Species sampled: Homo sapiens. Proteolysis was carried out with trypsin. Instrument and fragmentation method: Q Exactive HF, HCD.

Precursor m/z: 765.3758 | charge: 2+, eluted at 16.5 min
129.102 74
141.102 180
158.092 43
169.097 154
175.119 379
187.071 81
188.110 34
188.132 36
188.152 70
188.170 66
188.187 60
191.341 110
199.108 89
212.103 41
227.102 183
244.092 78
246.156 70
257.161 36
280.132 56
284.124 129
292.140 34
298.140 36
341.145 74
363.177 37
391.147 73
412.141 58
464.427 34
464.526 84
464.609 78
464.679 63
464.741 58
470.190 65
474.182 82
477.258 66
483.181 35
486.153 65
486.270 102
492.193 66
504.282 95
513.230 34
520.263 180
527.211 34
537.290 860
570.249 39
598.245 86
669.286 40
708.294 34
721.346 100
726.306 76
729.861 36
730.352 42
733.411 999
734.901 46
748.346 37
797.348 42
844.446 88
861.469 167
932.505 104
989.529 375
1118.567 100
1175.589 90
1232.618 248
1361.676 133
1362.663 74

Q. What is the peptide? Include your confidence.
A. {"APEGGEGAQPVPGHAR": "high, 99%"}

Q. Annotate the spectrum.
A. 175.119: y1; 246.156: y2; 537.290: y5; 733.411: y7; 861.469: y8; 932.505: y9; 989.529: y10; 1118.567: y11; 1175.589: y12; 1232.618: y13; 729.861: y15(2+); 169.097: b2; 298.140: b3; 598.245: b7; 669.286: b8; 797.348: b9; 158.092: y1-NH3; 520.263: y5-NH3; 844.446: y8-NH3; 721.346: y15-NH3(2+); 280.132: b3-H2O; 141.102: a2; 570.249: a7; 187.071: EG internal; 199.108: PE-CO internal; 227.102: PE internal; 244.092: EGG internal; 284.124: PEG internal; 292.140: PGH internal; 341.145: PEGG internal; 363.177: PGHA internal; 470.190: PEGGE internal; 527.211: PEGGEG internal

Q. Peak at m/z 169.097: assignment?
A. m/z: 169.097 | Ion: b2 | Description: the first 2 residues (AP), charge 1+

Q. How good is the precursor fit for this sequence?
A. Expected m/z 765.3764; deviation -0.8 ppm.